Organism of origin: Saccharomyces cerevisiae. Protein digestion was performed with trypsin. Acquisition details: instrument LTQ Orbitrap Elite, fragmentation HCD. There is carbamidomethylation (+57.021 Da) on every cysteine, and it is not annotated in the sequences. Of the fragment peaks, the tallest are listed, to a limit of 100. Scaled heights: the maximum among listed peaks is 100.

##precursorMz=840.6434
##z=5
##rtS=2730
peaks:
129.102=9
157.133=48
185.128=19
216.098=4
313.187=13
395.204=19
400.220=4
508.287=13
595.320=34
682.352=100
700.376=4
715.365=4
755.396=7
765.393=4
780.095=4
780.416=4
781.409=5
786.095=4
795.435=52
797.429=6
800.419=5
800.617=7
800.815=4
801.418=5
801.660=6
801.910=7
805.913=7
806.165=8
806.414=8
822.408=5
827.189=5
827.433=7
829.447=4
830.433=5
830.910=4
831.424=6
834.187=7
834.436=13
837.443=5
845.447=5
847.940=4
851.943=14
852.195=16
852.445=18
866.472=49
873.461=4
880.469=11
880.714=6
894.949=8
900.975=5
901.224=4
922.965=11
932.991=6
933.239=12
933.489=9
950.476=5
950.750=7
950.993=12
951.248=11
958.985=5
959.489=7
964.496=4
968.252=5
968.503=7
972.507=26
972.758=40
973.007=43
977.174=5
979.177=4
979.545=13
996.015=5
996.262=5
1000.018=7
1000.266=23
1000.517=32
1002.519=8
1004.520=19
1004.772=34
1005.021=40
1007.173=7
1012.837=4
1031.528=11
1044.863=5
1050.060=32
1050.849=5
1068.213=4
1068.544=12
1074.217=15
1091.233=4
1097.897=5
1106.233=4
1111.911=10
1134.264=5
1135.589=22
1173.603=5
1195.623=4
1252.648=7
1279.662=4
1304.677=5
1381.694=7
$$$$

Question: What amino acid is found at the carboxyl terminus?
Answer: Arginine (R).

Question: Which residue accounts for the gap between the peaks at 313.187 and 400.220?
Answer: With a residue mass of 87.032, serine (S) matches the gap of 87.033.

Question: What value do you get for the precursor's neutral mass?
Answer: 4198.181 Da, obtained as 5 × (m/z − 1.00728).

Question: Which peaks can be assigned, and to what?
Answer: [(395.204, "y3"), (508.287, "y4"), (595.320, "y5"), (682.352, "y6"), (795.435, "y7"), (866.472, "y8"), (1195.623, "y11"), (1252.648, "y12"), (1381.694, "y13"), (755.396, "y14^2+"), (880.469, "y16^2+"), (1050.060, "y19^2+"), (700.376, "y19^3+"), (1091.233, "y29^3+"), (185.128, "b2"), (313.187, "b3"), (400.220, "b4"), (800.419, "b8"), (765.393, "b14^2+"), (922.965, "b17^2+"), (1074.217, "b29^3+"), (1111.911, "b30^3+"), (1135.589, "b31^3+"), (157.133, "a2"), (216.098, "int QS")]

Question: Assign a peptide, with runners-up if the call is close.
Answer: AIQSAESIKSQKEEISDQKPIEHIKEGSEIAISSLGYR 99%

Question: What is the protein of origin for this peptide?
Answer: SWI/SNF complex subunit SWI3 (SWI3, P32591), residues 630 to 667.